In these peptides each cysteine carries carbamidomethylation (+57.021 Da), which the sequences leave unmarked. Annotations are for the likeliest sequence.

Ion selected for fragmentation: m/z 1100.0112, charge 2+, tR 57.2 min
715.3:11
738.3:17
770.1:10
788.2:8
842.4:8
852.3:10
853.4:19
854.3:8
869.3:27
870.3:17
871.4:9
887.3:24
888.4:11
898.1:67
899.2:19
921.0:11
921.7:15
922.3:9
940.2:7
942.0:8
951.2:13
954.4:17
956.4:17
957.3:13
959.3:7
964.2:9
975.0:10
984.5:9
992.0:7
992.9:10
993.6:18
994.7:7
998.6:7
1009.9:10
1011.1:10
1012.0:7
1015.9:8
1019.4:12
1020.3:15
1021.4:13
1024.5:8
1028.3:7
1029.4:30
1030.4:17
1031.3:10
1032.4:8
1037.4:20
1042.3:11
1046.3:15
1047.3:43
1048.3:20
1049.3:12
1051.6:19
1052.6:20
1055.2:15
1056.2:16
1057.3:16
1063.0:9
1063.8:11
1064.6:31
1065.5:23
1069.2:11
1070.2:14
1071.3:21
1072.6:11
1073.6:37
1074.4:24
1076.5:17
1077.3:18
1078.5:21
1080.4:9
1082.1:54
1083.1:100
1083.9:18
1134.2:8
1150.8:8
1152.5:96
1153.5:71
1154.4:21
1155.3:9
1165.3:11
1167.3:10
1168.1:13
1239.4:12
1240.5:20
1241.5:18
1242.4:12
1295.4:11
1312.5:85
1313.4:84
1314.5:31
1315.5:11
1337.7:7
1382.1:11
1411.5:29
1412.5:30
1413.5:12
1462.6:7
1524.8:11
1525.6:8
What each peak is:
738.3  y6
853.4  y7
954.4  y8
1152.5  y10
1312.5  y11
1411.5  y12
788.2  b7
887.3  b8
1047.3  b9
1037.4  y9-H2O
770.1  b7-H2O
869.3  b8-H2O
854.3  y7 isotope
888.4  b8 isotope
1048.3  b9 isotope
1153.5  y10 isotope
1313.4  y11 isotope
1412.5  y12 isotope
Best hit: LTQDGCIVCPTTDSTFDLR (high, 99%)
Elemental formula: C91H147N25O34S2 | Error: +4.3 ppm | Share of listed intensity explained: 33% | Bond coverage: 6 of 18

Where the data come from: Proteolytic enzyme: trypsin. The spectra were recorded with CID fragmentation. Fragment m/z values are accurate only to about 0.5.